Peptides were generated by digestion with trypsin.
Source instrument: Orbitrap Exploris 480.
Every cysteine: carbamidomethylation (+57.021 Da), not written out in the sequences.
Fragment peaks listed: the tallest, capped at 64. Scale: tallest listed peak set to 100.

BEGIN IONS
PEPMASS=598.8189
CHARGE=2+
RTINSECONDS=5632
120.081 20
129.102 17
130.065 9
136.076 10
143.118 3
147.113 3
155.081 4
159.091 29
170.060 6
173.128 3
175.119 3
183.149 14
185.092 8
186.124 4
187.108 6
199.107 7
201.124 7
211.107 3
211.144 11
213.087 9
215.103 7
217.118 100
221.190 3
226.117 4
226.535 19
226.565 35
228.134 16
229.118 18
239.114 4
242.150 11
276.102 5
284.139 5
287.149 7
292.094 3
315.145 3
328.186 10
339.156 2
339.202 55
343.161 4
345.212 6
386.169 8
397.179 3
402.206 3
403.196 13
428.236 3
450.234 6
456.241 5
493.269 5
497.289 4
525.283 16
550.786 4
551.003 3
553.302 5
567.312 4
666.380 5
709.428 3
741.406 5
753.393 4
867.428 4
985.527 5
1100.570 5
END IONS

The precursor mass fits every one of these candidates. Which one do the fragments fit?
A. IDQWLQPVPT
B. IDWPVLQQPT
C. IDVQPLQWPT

The answer is C.

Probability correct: 99%
Explained peaks: {"159.091": "imm W", "199.107": "y2-18", "201.124": "a2", "211.107": "b2-18", "217.118": "y2", "229.118": "b2", "328.186": "b3", "339.202": "int(QPL)", "343.161": "int(DVQ)", "403.196": "y3", "456.241": "b4", "525.283": "int(PLQW)", "553.302": "b5", "666.380": "b6"}